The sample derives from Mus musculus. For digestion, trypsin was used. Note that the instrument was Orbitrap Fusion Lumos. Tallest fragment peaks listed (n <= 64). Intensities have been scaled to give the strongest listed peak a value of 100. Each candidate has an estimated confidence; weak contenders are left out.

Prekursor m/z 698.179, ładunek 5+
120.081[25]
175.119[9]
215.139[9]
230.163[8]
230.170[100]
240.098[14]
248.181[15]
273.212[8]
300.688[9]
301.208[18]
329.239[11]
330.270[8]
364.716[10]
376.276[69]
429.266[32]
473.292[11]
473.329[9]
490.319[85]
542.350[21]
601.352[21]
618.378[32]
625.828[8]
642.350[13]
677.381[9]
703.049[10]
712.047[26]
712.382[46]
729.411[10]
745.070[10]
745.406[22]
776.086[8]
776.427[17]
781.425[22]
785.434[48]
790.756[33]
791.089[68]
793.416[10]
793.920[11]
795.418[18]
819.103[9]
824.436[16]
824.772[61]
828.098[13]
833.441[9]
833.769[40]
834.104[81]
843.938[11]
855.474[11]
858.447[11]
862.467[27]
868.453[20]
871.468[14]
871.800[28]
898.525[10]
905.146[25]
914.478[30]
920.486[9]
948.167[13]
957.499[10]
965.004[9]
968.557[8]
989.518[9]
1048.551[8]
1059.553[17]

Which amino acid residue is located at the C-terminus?
Lysine, K.

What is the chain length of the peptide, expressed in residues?
Residue count: 25.

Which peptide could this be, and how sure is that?
(+229.16)-AQLQDLNDRFASFIERVHELEQQNK(+229.16), 99%

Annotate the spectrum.
m/z 376.276: y1
m/z 490.319: y2
m/z 618.378: y3
m/z 301.208: b1
m/z 429.266: b2
m/z 542.350: b3
m/z 785.434: b5
m/z 898.525: b6
m/z 642.350: b9++
m/z 868.453: b13++
m/z 989.518: b15++
m/z 712.047: b16+++
m/z 745.070: b17+++
m/z 790.756: b18+++
m/z 833.769: b19+++
m/z 871.468: b20+++
m/z 914.478: b21+++
m/z 473.292: y2-NH3
m/z 601.352: y3-NH3
m/z 729.411: y4-NH3
m/z 858.447: y5-NH3
m/z 273.212: a1
m/z 120.081: imm(F)
m/z 230.170: whole tag
m/z 712.382: b16+++ iso1
m/z 745.406: b17+++ iso1
m/z 791.089: b18+++ iso1
m/z 834.104: b19+++ iso1
m/z 871.800: b20+++ iso1

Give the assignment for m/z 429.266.
m/z: 429.266 | Ion: b2 | Description: the first 2 residues (AQ), charge 1+